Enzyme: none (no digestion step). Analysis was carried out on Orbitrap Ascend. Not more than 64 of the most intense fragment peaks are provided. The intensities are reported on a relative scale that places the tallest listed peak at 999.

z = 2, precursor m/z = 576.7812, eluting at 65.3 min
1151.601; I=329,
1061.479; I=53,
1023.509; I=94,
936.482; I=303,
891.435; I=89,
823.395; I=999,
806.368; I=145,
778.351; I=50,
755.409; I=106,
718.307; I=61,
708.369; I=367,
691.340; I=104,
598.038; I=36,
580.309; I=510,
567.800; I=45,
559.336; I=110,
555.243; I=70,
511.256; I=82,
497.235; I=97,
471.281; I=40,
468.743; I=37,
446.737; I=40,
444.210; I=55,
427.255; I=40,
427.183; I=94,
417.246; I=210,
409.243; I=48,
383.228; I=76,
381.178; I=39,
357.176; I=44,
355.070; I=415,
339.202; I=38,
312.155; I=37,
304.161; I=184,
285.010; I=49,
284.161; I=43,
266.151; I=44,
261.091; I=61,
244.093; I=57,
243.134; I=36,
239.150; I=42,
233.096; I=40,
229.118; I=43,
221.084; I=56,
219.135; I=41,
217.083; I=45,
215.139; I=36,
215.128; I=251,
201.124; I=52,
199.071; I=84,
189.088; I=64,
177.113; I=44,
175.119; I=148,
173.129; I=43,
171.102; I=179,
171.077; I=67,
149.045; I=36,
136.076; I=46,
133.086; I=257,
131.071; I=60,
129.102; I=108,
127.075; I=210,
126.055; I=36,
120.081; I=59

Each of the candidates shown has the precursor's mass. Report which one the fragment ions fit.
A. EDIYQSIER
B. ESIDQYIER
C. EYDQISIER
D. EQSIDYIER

Best fit: B

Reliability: 99%
Peak identities: {"136.08": "imm. Y", "173.13": "int(SI-CO)", "175.12": "y1", "189.09": "a2", "199.07": "b2-H2O", "201.12": "int(SI)", "215.14": "int(IE-CO)", "217.08": "b2", "229.12": "int(ID)", "243.13": "int(IE)", "244.09": "int(DQ)", "304.16": "y2", "312.16": "b3-H2O", "357.18": "int(IDQ)", "417.25": "y3", "427.18": "b4-H2O", "444.21": "int(SIDQ)", "468.74": "y7++", "555.24": "b5-H2O", "580.31": "y4", "691.34": "y5-NH3", "708.37": "y5", "718.31": "b6-H2O", "806.37": "y6-NH3", "823.40": "y6", "936.48": "y7", "1023.51": "y8"}